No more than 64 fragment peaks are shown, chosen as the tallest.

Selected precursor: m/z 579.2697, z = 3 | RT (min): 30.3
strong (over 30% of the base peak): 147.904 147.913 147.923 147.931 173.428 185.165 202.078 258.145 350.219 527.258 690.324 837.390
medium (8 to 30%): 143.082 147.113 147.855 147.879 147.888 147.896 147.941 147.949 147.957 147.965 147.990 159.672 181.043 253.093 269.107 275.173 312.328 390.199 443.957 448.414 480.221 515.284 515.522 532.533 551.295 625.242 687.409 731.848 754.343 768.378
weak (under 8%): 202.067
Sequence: IVHMASEMFYHDQK
Probability correct: 0.99
Not ruled out: n/a
Modifications: none
Mass error: +0.8 ppm
Bonds covered: 8 of 13
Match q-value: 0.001
Observed mass: 1734.787 Da
Order not shown by the fragments: I1-H3, M4-E7
Explained peaks:
147.11 y1
275.17 y2
390.20 y3
527.26 y4
690.32 y5
837.39 y6
350.22 b3
768.38 b7
258.15 y2-17
185.17 a2

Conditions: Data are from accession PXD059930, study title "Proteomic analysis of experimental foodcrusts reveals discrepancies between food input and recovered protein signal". Digested with trypsin. Acquired on Orbitrap Fusion with HCD.